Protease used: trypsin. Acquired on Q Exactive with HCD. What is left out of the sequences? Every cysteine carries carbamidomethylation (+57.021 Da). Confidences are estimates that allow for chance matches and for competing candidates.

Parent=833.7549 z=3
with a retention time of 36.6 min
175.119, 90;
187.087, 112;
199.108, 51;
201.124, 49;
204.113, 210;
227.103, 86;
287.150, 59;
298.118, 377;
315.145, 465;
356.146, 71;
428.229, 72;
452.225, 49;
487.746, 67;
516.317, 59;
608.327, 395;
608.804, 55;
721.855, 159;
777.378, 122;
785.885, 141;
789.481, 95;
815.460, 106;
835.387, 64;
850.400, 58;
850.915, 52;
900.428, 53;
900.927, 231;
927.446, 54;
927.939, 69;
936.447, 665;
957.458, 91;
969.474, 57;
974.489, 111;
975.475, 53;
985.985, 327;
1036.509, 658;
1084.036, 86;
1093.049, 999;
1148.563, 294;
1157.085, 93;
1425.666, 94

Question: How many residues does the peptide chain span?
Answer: A total of 22 residues.

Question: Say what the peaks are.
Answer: [(175.119, "y1"), (199.108, "int PE-CO"), (201.124, "int TV"), (227.103, "int PE"), (287.150, "a2"), (298.118, "b2-NH3"), (315.145, "b2"), (428.229, "b3"), (487.746, "y9++"), (608.327, "y5"), (608.804, "y11++"), (721.855, "y13++"), (777.378, "y14-NH3++"), (785.885, "y14++"), (850.400, "y15++"), (900.428, "y8-NH3"), (900.927, "y16++"), (927.446, "y17-H2O++"), (927.939, "y17-NH3++"), (936.447, "y17++"), (957.458, "y9-NH3"), (974.489, "y9"), (985.985, "y18++"), (1036.509, "y19++"), (1084.036, "y20-H2O++"), (1093.049, "y20++"), (1148.563, "y21-NH3++"), (1157.085, "y21++"), (1425.666, "y13-NH3")]

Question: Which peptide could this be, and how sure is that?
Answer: WQLTVATEQPELEGPPDGYRGR [99%]

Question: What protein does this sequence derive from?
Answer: Nucleolar RNA helicase 2 (Ddx21, Q9JIK5), residues 775 to 796.